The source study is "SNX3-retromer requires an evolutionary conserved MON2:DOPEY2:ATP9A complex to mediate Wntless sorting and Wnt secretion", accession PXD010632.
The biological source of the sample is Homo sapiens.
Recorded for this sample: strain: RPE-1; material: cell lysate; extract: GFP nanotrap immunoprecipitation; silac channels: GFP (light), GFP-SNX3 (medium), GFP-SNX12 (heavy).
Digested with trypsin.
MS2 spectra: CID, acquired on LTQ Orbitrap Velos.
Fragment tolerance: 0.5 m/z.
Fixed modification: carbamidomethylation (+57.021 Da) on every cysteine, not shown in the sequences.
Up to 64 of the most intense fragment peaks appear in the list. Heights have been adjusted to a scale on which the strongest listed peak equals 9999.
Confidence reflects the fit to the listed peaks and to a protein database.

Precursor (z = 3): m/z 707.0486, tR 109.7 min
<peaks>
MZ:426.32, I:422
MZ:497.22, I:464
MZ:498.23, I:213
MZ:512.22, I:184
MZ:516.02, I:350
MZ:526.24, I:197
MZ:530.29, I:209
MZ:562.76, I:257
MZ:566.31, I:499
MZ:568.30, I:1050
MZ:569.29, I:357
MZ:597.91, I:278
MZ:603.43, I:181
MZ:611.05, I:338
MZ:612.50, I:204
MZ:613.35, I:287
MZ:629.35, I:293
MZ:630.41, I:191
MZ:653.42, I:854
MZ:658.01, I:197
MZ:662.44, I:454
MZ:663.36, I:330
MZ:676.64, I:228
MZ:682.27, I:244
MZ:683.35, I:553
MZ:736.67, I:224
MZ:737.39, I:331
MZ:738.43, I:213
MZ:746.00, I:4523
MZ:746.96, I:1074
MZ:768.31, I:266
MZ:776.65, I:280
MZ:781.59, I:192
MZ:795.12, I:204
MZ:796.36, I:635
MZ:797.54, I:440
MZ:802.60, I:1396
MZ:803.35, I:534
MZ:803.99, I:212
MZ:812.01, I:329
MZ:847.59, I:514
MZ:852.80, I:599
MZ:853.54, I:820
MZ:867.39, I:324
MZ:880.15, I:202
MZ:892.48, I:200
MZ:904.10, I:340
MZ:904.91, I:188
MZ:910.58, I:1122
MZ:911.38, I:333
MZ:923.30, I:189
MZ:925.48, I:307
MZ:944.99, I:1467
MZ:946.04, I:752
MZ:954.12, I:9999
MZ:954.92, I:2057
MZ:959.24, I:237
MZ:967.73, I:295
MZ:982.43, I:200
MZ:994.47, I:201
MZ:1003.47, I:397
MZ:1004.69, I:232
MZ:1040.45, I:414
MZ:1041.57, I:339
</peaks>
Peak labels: y4 497.22 | y5 +A 568.30 | y6 +D 683.35 | y8 +EI 925.48 | y9 +D 1040.45 | y13++ 746.00 | y14++ +I 802.60 | y16++ +DT 910.58 | y17++ +S 954.12 | y18++ +V 1003.47 | b6 629.35 | y17-H2O++ 944.99 | y11++ or b12-H2O++ 653.42 | y5 isotope 569.29 | y9 isotope 1041.57
What it could be:
- LVSDTIGQR[+10.0083]VDEIDAAIQR[+10.0083] | very strong, 99%
Modifications: a heavy SILAC label on R9 and a heavy SILAC label on R19; Formula: C76[13C]12H151N19[15N]8O32; Calculated mass: 2118.1184 Da; Precursor mass error: +2.6 ppm; Intensity explained: 57%; Backbone bonds with an ion: 10 of 18; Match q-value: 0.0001; Source protein: Microtubule-actin cross-linking factor 1, isoforms 6/7 (MACF1, O94854); Protein's organism: Homo sapiens; Neutral mass: 2118.124 Da; Order not fixed by the main ion series: D4-T5, G7-V10, E12-I13, A16-R19